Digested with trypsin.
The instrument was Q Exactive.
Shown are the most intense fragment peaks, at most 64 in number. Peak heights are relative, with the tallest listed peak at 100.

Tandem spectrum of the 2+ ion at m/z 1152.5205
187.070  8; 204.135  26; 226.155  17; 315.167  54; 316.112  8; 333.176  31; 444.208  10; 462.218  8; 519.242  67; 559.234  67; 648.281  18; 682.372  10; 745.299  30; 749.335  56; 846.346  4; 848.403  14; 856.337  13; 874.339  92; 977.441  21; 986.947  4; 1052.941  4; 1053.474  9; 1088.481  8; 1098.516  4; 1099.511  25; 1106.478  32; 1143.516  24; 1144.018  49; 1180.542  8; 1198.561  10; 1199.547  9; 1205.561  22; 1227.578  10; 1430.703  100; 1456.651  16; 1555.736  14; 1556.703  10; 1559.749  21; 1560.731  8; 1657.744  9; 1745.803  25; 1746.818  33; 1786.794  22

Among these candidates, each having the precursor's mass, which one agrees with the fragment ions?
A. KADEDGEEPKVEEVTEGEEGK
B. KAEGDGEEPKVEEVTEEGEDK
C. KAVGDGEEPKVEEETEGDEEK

KADEDGEEPKVEEVTEGEEGK (A).

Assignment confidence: secure, 99%
Annotation: 204.135 y2, 333.176 y3, 462.218 y4, 519.242 y5, 648.281 y6, 749.335 y7, 848.403 y8, 977.441 y9, 1106.478 y10, 1205.561 y11, 1430.703 y13, 1559.749 y14, 1745.803 y16, 1052.941 y19^2, 1088.481 y20^2, 315.167 b3, 444.208 b4, 559.234 b5, 745.299 b7, 874.339 b8, 1099.511 b10, 1198.561 b11, 1456.651 b13, 1555.736 b14, 986.947 y18-17^2, 856.337 b8-18, 1180.542 b11-18, 846.346 a8, 1143.516 prec-18^2, 1144.018 prec-17^2, 187.070 AD internal, 226.155 PK internal, 316.112 ADE internal, 1746.818 y16+i